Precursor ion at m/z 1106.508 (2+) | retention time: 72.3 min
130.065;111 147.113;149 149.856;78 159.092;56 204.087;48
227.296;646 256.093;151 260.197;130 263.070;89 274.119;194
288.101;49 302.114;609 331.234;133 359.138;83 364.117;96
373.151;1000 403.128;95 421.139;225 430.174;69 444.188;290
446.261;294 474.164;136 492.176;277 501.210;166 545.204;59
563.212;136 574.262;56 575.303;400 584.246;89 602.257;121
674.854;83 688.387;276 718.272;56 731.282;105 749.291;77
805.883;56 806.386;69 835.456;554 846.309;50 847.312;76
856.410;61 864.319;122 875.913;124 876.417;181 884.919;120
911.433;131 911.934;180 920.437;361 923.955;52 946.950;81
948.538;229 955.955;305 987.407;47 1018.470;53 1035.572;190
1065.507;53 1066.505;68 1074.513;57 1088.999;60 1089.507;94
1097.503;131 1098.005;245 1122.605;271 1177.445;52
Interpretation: DWAAGTM[Oxidation]DPESSIFIEDAIK (confident, 99%)
Matched intensity: 77%
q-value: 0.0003
Observed mass: 2211.001 Da
Residues whose order the peaks leave open: D1-W2, P9-E10
Fragment matches:
130.065;111[unassigned] 147.113;149[y1] 149.856;78[unassigned] 159.092;56[imm. W] 204.087;48[unassigned]
227.296;646[unassigned] 256.093;151[unassigned] 260.197;130[y2] 263.070;89[internal-M[Oxidation]D] 274.119;194[a2]
288.101;49[unassigned] 302.114;609[b2] 331.234;133[y3] 359.138;83[unassigned] 364.117;96[internal-TM[Oxidation]D]
373.151;1000[b3] 403.128;95[unassigned] 421.139;225[internal-GTM[Oxidation]D] 430.174;69[unassigned] 444.188;290[b4]
446.261;294[y4] 474.164;136[unassigned] 492.176;277[unassigned] 501.210;166[b5] 545.204;59[unassigned]
563.212;136[unassigned] 574.262;56[a6] 575.303;400[y5] 584.246;89[b6-H2O] 602.257;121[b6]
674.854;83[y12^2] 688.387;276[y6] 718.272;56[unassigned] 731.282;105[b7-H2O] 749.291;77[b7]
805.883;56[y14^2] 806.386;69[y14^2 M+1] 835.456;554[y7] 846.309;50[b8-H2O] 847.312;76[unassigned]
856.410;61[y15^2] 864.319;122[b8] 875.913;124[y16-H2O^2] 876.417;181[y16-H2O^2 M+1] 884.919;120[y16^2]
911.433;131[y17-H2O^2] 911.934;180[y17-H2O^2 M+1] 920.437;361[y17^2] 923.955;52[y18-CH4SO^2] 946.950;81[y18-H2O^2]
948.538;229[y8] 955.955;305[y18^2] 987.407;47[unassigned] 1018.470;53[unassigned] 1035.572;190[y9]
1065.507;53[unassigned] 1066.505;68[unassigned] 1074.513;57[p-CH4SO^2] 1088.999;60[unassigned] 1089.507;94[unassigned]
1097.503;131[p-H2O^2] 1098.005;245[p-NH3^2] 1122.605;271[y10] 1177.445;52[b11]

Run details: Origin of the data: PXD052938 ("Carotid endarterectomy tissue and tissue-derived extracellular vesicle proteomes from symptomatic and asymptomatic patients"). In terms of species, the sample is from Homo sapiens. Tissue was pulverised and extracted in RIPA buffer. EVs were isolated by collagenase digestion, size exclusion chromatography and density gradient ultracentrifugation. Digestion used the PreOmics iST kit (Lys-C/trypsin). Label-free LC-MS/MS was run on an Orbitrap Exploris 480. Cleavage enzyme: trypsin. Data were collected with HCD fragmentation on Orbitrap Exploris 480.